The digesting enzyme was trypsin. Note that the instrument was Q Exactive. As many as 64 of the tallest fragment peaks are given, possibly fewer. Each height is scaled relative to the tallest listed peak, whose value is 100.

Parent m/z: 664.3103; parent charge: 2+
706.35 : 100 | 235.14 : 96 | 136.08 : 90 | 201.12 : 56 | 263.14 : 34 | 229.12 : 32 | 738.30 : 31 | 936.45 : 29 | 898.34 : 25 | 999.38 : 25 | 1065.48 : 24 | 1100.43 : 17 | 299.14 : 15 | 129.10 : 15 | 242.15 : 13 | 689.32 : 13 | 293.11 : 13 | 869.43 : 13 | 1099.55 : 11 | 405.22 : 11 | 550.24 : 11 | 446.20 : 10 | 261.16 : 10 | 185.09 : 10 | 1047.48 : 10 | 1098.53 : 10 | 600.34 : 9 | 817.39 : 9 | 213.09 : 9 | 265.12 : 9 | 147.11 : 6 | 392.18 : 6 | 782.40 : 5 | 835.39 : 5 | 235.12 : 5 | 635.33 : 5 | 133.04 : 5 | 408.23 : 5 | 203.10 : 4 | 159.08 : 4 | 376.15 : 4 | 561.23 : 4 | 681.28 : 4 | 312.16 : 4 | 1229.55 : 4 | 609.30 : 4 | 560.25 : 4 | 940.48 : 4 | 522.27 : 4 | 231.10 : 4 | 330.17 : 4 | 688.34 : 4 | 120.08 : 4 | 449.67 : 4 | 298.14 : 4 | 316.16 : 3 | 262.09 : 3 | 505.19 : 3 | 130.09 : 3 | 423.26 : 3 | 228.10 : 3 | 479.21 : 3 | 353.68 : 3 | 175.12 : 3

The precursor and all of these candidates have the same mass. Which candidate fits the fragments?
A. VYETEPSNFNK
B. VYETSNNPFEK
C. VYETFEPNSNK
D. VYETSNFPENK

A
The number of matched b and y ions is 12 for A, 6 for B, 7 for C and 7 for D.

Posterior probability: 0.99
Peak assignments:
y1	147.11
y2	261.16
y3	408.23
y4	522.27
y5	609.30
y6	706.35
y6++	353.68
y7	835.39
y8	936.45
y9	1065.48
b2	263.14
b3	392.18
y1-H2O	129.10
y1-NH3	130.09
y6-H2O	688.34
y6-NH3	689.32
y7-H2O	817.39
y9-H2O	1047.48
a2	235.14
PS internal	185.09
ET-CO internal	203.10
ET-H2O internal	213.09
ET internal	231.10
YE-CO internal	265.12
YE internal	293.11
PSN internal	299.14
PSNF internal	446.20
PSNFN internal	560.25
F immonium	120.08
Y immonium	136.08